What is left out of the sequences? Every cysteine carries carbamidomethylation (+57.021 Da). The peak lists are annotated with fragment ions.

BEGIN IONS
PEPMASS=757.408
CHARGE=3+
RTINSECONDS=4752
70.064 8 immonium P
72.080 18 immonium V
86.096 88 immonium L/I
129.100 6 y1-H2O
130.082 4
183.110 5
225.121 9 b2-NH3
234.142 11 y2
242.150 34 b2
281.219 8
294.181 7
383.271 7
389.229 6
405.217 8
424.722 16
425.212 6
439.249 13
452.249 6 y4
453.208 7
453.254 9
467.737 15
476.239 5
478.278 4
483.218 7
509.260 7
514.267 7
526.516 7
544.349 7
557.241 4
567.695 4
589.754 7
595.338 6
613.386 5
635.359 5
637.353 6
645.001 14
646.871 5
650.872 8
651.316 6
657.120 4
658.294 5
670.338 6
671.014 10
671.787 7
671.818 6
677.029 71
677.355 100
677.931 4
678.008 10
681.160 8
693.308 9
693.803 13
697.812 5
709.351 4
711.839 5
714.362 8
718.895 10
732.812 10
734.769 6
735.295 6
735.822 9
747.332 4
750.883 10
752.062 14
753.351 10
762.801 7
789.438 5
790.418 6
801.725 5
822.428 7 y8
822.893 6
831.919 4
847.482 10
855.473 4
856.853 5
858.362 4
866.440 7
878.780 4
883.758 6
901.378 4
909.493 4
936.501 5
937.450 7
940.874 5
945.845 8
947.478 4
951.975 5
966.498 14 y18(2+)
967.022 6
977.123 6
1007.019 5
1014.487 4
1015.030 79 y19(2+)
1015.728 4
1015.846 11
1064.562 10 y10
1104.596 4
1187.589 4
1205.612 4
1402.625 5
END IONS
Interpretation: IQPPVESLDQVKNEGLAFASK (90%)
Calculated mass: 2269.1954 Da
Matched intensity: 28%
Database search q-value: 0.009
From protein: monodehydroascorbate reductase (NADH) (L484_013778, W9QI51)
Position in protein: 441-461

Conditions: Taxon: Morus alba. Recorded for this sample: material: suspension culture cells; extract: total protein, phenol extraction, tryptic digest. Digestion: trypsin. Acquisition details: instrument 6550 iFunnel Q-TOF LC/MS, fragmentation CID.